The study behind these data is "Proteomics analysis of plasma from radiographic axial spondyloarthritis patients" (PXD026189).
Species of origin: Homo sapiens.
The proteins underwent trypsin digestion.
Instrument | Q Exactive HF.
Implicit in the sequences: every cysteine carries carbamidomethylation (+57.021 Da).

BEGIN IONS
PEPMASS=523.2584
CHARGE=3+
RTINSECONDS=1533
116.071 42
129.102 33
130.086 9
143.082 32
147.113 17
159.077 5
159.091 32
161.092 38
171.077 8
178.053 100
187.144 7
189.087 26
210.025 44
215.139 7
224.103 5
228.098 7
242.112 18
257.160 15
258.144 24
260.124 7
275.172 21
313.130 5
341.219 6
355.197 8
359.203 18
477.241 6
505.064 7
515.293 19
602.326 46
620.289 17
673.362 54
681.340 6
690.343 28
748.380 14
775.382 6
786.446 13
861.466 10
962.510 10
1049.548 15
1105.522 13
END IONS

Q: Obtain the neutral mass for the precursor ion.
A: The value is 1566.753 Da, the product of (m/z − 1.00728) and 3.

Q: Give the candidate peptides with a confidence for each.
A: STGSWSTLKTQ(+0.98)DQK
Est. probability: 0.95

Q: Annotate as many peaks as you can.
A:
m/z 129.102: y1-H2O
m/z 130.086: y1-NH3
m/z 147.113: y1
m/z 159.091: immonium W
m/z 161.092: a2
m/z 171.077: b2-H2O
m/z 189.087: b2
m/z 228.098: b3-H2O
m/z 257.160: y2-H2O
m/z 258.144: y2-NH3
m/z 260.124: y4++
m/z 275.172: y2
m/z 620.289: y5
m/z 681.340: y12-H2O++
m/z 690.343: y12++
m/z 748.380: y6
m/z 861.466: y7
m/z 962.510: y8
m/z 1049.548: y9

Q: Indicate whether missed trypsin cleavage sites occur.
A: Total missed: 1 (after K9).

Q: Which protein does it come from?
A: Complement factor B (CFB, P00751), residues 78 to 91.

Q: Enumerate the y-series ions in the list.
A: y1, y2, y4, y5, y6, y7, y8, y9 and y12.